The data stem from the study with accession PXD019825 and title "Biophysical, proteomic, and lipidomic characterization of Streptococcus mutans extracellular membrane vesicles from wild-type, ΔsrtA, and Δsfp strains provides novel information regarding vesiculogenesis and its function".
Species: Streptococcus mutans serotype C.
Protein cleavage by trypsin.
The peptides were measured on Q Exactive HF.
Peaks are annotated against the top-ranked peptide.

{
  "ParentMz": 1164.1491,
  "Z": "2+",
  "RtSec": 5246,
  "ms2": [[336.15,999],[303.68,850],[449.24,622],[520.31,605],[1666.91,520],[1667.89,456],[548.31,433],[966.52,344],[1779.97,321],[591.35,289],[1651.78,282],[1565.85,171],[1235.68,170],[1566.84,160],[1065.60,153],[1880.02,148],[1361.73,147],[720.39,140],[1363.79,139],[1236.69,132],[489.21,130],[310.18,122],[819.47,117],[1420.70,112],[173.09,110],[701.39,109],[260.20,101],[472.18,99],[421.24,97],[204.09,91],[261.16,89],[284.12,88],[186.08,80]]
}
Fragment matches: 260.20 is y2 +LK, 966.52 is y9, 1065.60 is y10 +V, 1235.68 is y12 +GL, 1363.79 is y13 +K, 1565.85 is y15 +SD, 1666.91 is y16 +T, 1779.97 is y17 +I, 173.09 is b2 +TA, 336.15 is b3 +Y, 449.24 is b4 +I, 548.31 is b5 +V, 701.39 is b14-17^2+, 421.24 is a4, 520.31 is a5
Rank 1: TAYIVITSDKGLVGAYNSTILK
Posterior probability: 99%
Competing matches: nothing close
Mods: none
Error: +2.2 ppm
Bond coverage: 11 of 21
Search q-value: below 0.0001